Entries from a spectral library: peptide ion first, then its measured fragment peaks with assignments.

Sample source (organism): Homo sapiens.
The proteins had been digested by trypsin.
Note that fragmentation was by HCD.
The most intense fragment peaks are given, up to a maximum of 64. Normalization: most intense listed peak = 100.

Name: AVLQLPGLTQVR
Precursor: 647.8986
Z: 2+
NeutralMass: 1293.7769
ms2:
  101.071: 4.8  # Q immonium
  103.022: 2.1
  110.072: 5.8
  120.081: 6.3
  129.066: 4.9
  129.102: 2.2
  130.065: 2.0
  134.993: 3.9
  136.076: 3.6
  143.118: 5.7  # a2
  146.093: 1.9
  171.113: 12.1  # b2
  175.119: 7.8  # y1
  187.144: 3.3
  196.145: 3.4
  197.128: 3.3
  199.181: 2.5
  209.890: 8.2
  210.025: 2.3
  212.103: 2.3
  214.155: 4.0  # internal LQ-CO
  225.123: 2.0
  239.114: 2.0
  239.175: 1.9
  240.098: 7.5
  242.150: 22.1  # internal LQ
  284.197: 8.5  # b3
  301.223: 3.3
  313.187: 2.0
  341.218: 2.7  # internal VLQ
  355.234: 5.4  # internal LQL
  367.234: 2.4
  385.729: 5.0  # y7 2+
  395.229: 4.1  # b4-NH3
  412.256: 12.4  # b4
  426.271: 3.0
  436.218: 2.3
  437.223: 2.4
  442.272: 2.5  # y8 2+
  454.230: 2.0
  480.318: 2.7
  497.344: 3.0  # a5
  503.292: 2.0  # y4
  508.314: 2.2  # b5-NH3
  525.340: 5.9  # b5
  638.611: 1.9
  638.863: 2.3
  673.400: 3.5  # y6
  701.043: 2.2
  707.358: 2.6
  709.359: 2.3
  739.075: 2.1
  753.425: 2.1  # y7-NH3
  770.453: 100.0  # y7
  776.431: 2.8
  776.769: 2.0
  839.398: 3.3
  851.474: 2.9
  883.537: 19.6  # y8
  940.444: 3.1
  941.445: 4.3
  994.571: 2.7  # y9-NH3
  1011.595: 9.4  # y9
  1124.680: 2.7  # y10
Probability correct: 0.99

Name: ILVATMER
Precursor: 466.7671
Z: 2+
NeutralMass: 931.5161
ms2:
  110.072: 1.1
  120.081: 4.4
  129.103: 5.0
  130.087: 1.3
  136.076: 1.6
  143.118: 2.7  # internal VA-CO
  147.114: 1.9
  158.094: 1.0  # y1-NH3
  171.113: 2.3  # internal VA
  173.129: 1.1
  175.120: 9.0  # y1
  185.165: 3.9  # internal LV-CO
  199.181: 50.2  # a2
  201.125: 1.5
  213.160: 2.7  # internal LV
  227.176: 35.7  # b2
  239.089: 2.0
  251.126: 1.2
  267.117: 2.6
  269.124: 1.3
  272.163: 1.3  # internal VAT
  284.198: 1.1  # internal LVA
  287.135: 2.3  # y2-NH3
  304.161: 1.2  # y2
  326.245: 3.0  # b3
  344.676: 1.8  # y6-H2O 2+
  359.206: 2.0
  418.176: 1.2  # y3-NH3
  435.203: 3.4  # y3
  475.264: 1.1
  488.249: 1.1
  519.225: 1.2  # y4-NH3
  536.252: 16.2  # y4
  588.346: 1.1
  589.277: 3.1  # y5-H2O
  590.268: 1.8  # y5-NH3
  607.289: 47.9  # y5
  620.284: 1.0
  632.284: 1.4
  662.330: 1.1
  676.346: 1.8
  688.348: 3.7  # y6-H2O
  689.332: 2.5  # y6-NH3
  706.357: 100.0  # y6
  731.395: 1.4
  787.382: 1.4
  818.429: 2.5
  819.441: 20.0  # y7
Probability correct: 0.99

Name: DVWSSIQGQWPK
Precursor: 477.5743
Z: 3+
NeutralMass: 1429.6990
ms2:
  120.081: 6.5
  127.087: 11.8
  129.066: 3.8
  129.102: 11.7  # y1-H2O
  130.065: 18.7
  130.086: 4.3  # y1-NH3
  132.081: 9.7
  136.075: 6.5
  142.086: 7.5
  147.113: 12.0  # y1
  157.134: 4.8
  159.092: 84.6  # W immonium
  169.061: 3.5
  169.097: 5.5
  169.134: 9.8
  170.060: 8.0
  173.129: 5.9
  175.119: 5.9
  186.087: 6.9  # internal QG
  187.108: 100.0  # a2
  215.103: 22.5  # b2
  217.136: 9.1
  226.155: 8.7  # y2-H2O
  242.150: 3.5  # internal IQ
  244.165: 60.4  # y2
  246.125: 7.7  # internal WS-CO
  256.109: 5.5  # internal WS-H2O
  257.090: 7.1
  274.118: 10.6  # internal WS
  297.118: 9.5
  314.145: 10.2  # internal QGQ
  325.129: 16.3
  343.139: 18.2
  363.191: 9.8
  371.157: 3.2
  401.182: 13.1  # b3
  430.244: 21.0  # y3
  451.230: 3.5
  454.973: 15.1
  455.209: 4.0
  456.225: 3.8
  465.954: 3.2
  470.203: 9.3  # b4-H2O
  483.200: 5.7
  488.213: 4.0  # b4
  495.833: 41.6
  496.261: 6.4
  500.225: 4.8  # internal QGQW
  539.223: 13.2
  541.274: 3.8  # y4-NH3
  557.234: 13.3  # b5-H2O
  566.290: 3.4
  580.270: 5.7
  615.325: 61.1  # y5
  681.329: 13.3
  711.312: 21.8
  725.376: 7.3
  726.358: 34.5  # y6-NH3
  743.381: 42.5  # y6
  768.356: 4.5
  842.353: 9.7
  856.469: 5.2  # y7
  943.501: 11.2  # y8
  1030.525: 8.4  # y9
Probability correct: 0.99

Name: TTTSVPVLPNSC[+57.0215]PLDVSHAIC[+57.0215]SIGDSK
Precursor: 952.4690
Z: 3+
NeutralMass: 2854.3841
ms2:
  129.102: 11.8  # y1-H2O
  130.086: 10.0  # y1-NH3
  136.075: 7.5
  169.133: 40.1  # internal VP-CO
  171.076: 8.5
  175.107: 15.6  # a2
  185.092: 28.0  # b2-H2O
  197.128: 93.4  # internal VP
  203.102: 50.1  # b2
  212.102: 12.7  # internal PN
  234.144: 27.8  # y2
  242.149: 7.8
  254.112: 6.8
  270.144: 29.4
  286.139: 31.9  # b3-H2O
  299.134: 11.0  # internal PNS
  310.212: 33.2  # internal PVL
  329.145: 9.3
  337.150: 15.8
  353.181: 12.5
  355.160: 60.0
  371.192: 9.7
  373.170: 72.2  # b4-H2O
  391.181: 13.0  # b4
  394.171: 11.8
  406.192: 30.2  # y4
  431.169: 7.1
  436.217: 38.0
  444.244: 11.7
  454.228: 56.8
  459.164: 20.1  # internal PNSC[+57.0215]
  462.257: 12.8  # a5
  472.238: 32.2  # b5-H2O
  490.251: 9.4  # b5
  493.239: 7.5
  519.276: 9.7  # y5
  606.309: 15.7  # y6
  766.339: 27.3  # y7
  768.363: 8.1
  784.328: 13.2
  799.888: 7.2  # y15 2+
  879.424: 14.1  # y8
  880.406: 7.5
  912.400: 11.2
  950.459: 16.2  # y9
  1019.963: 7.9  # y19-H2O 2+
  1020.465: 17.7  # y19-NH3 2+
  1020.953: 8.7
  1028.973: 100.0  # y19 2+
  1067.492: 8.6
  1085.513: 19.4  # y20 2+
  1086.012: 31.6  # y20 2+ 13C
  1087.523: 12.9  # y10
  1097.502: 12.3
  1174.554: 27.5  # y11
  1175.077: 10.7
  1178.511: 7.5
  1183.575: 56.0  # y22 2+
  1273.616: 16.6  # y12
  1291.590: 8.9
  1388.626: 8.4
  1598.787: 32.1  # y15
  2056.939: 10.8  # y19
  2057.892: 11.3
Probability correct: 0.99

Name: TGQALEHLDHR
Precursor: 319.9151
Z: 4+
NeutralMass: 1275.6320
ms2:
  101.071: 12.9  # Q immonium
  102.055: 13.7  # E immonium
  104.053: 4.1
  110.072: 48.7  # H immonium
  112.087: 7.7  # R-NH3 immonium
  113.071: 7.9
  120.081: 10.7
  127.087: 11.3
  129.066: 13.8
  129.102: 61.3
  130.086: 9.4
  131.082: 10.2  # a2
  136.076: 22.4
  141.066: 7.6  # b2-H2O
  143.118: 6.3
  147.113: 16.6
  152.035: 6.5
  155.081: 8.8
  156.592: 4.2  # y2 2+
  157.133: 16.6  # internal AL-CO
  158.092: 4.6  # y1-NH3
  159.077: 7.8  # b2
  159.113: 6.2
  169.061: 15.1
  171.113: 6.4
  175.119: 41.8  # y1
  185.129: 7.2  # internal AL
  186.087: 17.6  # internal GQ
  221.104: 8.9
  249.098: 17.6  # internal EH-H2O
  251.149: 4.1  # internal HL
  258.144: 7.5
  267.109: 10.3  # internal EH
  276.960: 4.9
  287.135: 9.7  # b3
  290.145: 4.2
  294.168: 5.9  # y2-H2O
  312.178: 100.0  # y2
  339.177: 20.5  # y5 2+
  358.173: 5.0  # b4
  366.177: 10.2  # internal HLD
  367.523: 5.1
  369.224: 5.5
  380.191: 5.5  # internal LEH
  381.187: 10.9
  394.693: 21.6  # y6-H2O 2+
  403.697: 7.7  # y6 2+
  424.708: 9.7
  427.204: 17.2  # y3
  451.229: 4.4  # internal ALEH
  460.240: 10.1  # y7 2+
  468.294: 5.8
  475.288: 10.9
  477.210: 7.6
  495.760: 11.1  # y8 2+
  518.277: 5.9
  540.289: 22.2  # y4
  551.275: 9.0  # y9-NH3 2+
  608.302: 4.1
  633.283: 20.0
  677.348: 11.0  # y5
  679.339: 6.8
  790.377: 5.8
  806.388: 7.6  # y6
Probability correct: 0.99